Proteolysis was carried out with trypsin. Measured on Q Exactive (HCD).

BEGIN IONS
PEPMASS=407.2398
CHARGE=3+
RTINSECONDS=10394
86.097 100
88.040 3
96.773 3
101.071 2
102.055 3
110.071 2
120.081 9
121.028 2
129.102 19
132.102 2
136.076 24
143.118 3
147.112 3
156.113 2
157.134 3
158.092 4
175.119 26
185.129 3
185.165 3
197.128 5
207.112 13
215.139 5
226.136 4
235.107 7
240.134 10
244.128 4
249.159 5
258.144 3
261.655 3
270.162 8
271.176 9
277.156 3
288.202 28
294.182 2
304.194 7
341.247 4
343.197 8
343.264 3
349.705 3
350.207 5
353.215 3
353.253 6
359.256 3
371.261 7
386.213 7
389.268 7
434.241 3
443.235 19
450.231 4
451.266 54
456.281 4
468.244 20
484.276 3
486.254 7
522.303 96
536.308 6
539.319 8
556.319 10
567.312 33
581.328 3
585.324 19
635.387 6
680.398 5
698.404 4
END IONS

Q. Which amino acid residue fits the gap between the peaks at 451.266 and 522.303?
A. Delta = 71.037; match: alanine (A) (residue mass 71.037).

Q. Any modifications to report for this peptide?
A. No reportable modification.

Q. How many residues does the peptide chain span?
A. It contains 10 residues.

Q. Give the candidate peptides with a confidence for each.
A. EVKDILAYLR
Confidence in the match: firm

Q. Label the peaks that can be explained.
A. 86.097 immonium L/I, 88.040 immonium D, 102.055 a1, 136.076 immonium Y, 157.134 int(LA-CO), 158.092 y1-NH3, 175.119 y1, 185.129 int(LA), 207.112 int(AY-CO), 226.136 y3²⁺, 235.107 int(AY), 244.128 int(KD), 249.159 int(YL-CO), 261.655 y4²⁺, 271.176 y2-NH3, 277.156 int(YL), 288.202 y2, 343.197 int(VKD), 349.705 b6²⁺, 434.241 y3-NH3, 451.266 y3, 456.281 int(VKDI), 522.303 y4, 567.312 b5-H2O, 585.324 b5, 635.387 y5, 680.398 b6-H2O, 698.404 b6

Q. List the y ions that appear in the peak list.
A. y1, y2, y3, y4 and y5.

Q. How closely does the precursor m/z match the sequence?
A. Calculated m/z 407.2397 implies an error of +0.3 ppm.